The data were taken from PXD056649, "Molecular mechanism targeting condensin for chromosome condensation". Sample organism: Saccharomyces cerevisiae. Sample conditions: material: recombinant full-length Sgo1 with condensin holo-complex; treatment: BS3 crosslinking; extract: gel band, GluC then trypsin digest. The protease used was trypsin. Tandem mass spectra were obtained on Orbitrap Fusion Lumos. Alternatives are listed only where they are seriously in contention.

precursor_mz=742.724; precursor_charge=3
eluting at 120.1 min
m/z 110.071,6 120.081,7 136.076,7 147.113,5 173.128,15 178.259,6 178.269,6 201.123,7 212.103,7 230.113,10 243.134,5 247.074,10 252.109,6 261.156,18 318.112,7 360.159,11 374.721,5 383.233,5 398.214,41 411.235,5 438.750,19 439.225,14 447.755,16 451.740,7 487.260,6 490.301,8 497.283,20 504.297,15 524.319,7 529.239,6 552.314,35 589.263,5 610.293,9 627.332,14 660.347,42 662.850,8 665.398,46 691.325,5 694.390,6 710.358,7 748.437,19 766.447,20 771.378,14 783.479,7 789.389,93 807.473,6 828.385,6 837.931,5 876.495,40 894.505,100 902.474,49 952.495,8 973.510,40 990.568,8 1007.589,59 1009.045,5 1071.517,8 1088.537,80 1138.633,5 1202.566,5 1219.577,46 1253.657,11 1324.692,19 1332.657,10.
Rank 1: SITHIITQIMDAIEYVHNK
Match confidence: 0.99
Chemical formula: C99H160N26O30S; Calculated mass: 2225.1514 Da; Explained intensity: 92%; Bonds covered: 16 of 18; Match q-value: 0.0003; Protein's organism: Saccharomyces cerevisiae; Precursor neutral mass: 2225.150 Da; Residues whose order the peaks leave open: S1-I2, T3-H4
Assigned peaks:
m/z 110.071,6 [imm H] 120.081,7 [unknown] 136.076,7 [imm Y] 147.113,5 [y1] 173.128,15 [a2] 178.259,6 [unknown] 178.269,6 [unknown] 201.123,7 [b2] 212.103,7 [internal TQ-H2O] 230.113,10 [internal TQ] 243.134,5 [internal IE] 247.074,10 [internal MD] 252.109,6 [internal HN] 261.156,18 [y2] 318.112,7 [internal MDA] 360.159,11 [internal IMD] 374.721,5 [b7-H2O^2] 383.233,5 [unknown] 398.214,41 [y3] 411.235,5 [a4] 438.750,19 [b8-H2O^2] 439.225,14 [b4] 447.755,16 [b8^2] 451.740,7 [y7^2] 487.260,6 [y8^2] 490.301,8 [unknown] 497.283,20 [y4] 504.297,15 [b9^2] 524.319,7 [a5] 529.239,6 [internal EYVH] 552.314,35 [b5] 589.263,5 [unknown] 610.293,9 [y10^2] 627.332,14 [b11^2] 660.347,42 [y5] 662.850,8 [b12^2] 665.398,46 [b6] 691.325,5 [unknown] 694.390,6 [unknown] 710.358,7 [unknown] 748.437,19 [b7-H2O] 766.447,20 [b7] 771.378,14 [y6-H2O] 783.479,7 [unknown] 789.389,93 [y6] 807.473,6 [unknown] 828.385,6 [unknown] 837.931,5 [y14^2] 876.495,40 [b8-H2O] 894.505,100 [b8] 902.474,49 [y7] 952.495,8 [unknown] 973.510,40 [y8] 990.568,8 [b9-NH3] 1007.589,59 [b9] 1009.045,5 [unknown] 1071.517,8 [y9-NH3] 1088.537,80 [y9] 1138.633,5 [b10] 1202.566,5 [unknown] 1219.577,46 [y10] 1253.657,11 [b11] 1324.692,19 [b12] 1332.657,10 [y11].